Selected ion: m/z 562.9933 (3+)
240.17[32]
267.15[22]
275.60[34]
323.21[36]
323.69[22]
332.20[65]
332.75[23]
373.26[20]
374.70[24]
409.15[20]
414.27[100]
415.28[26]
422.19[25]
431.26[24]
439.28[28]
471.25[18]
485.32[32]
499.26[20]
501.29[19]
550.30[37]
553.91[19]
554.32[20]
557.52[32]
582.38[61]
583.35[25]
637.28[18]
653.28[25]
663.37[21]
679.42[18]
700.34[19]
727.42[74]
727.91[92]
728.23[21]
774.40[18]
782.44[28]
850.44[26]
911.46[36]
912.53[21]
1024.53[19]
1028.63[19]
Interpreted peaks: {"y4": 414.27, "y5": 485.32, "y6": 582.38, "y7": 653.28, "y8": 782.44, "y9": 911.46, "y10": 1024.53, "b3": 422.19, "b4": 550.30, "b4 2+": 275.60, "b5": 663.37, "b5 2+": 332.20, "b11 2+": 637.28, "y4 13C": 415.28, "y6 13C": 583.35, "y9 13C": 912.53}
Putative peptide: RHQKIIEEAPAPGIK
Estimated confidence: confident, 99%
Could also be: none
Chemical formula: C75H127N23O21; Calculated mass: 1685.9577 Da; Error: +0.2 ppm; Cleavages seen: 9 of 14; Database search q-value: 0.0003; Stretches of unproven order: R1-Q3, P12-K15

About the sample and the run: Sample species: Homo sapiens. Proximity labeling with split TurboID in HEK293A cells co-transfected with NTD-RRP1B and CTD-PP1g, labeled with biotin for 4 h, to identify proteins near the RRP1B–PP1γ complex. Biotinylated proteins were affinity-purified and either digested on-bead or separated by SDS-PAGE. Sample details: strain: HEK293A; material: cells; genotype: co-transfected NTD-RRP1B and CTD-PP1g split TurboID; treatment: biotin labeling; time: 4 h biotin labeling; extract: streptavidin affinity purification, on-bead digestion. Digestion was done with trypsin. Acquired on LTQ Orbitrap with HCD. Fragments were measured at unit resolution, so match them within 0.5 m/z.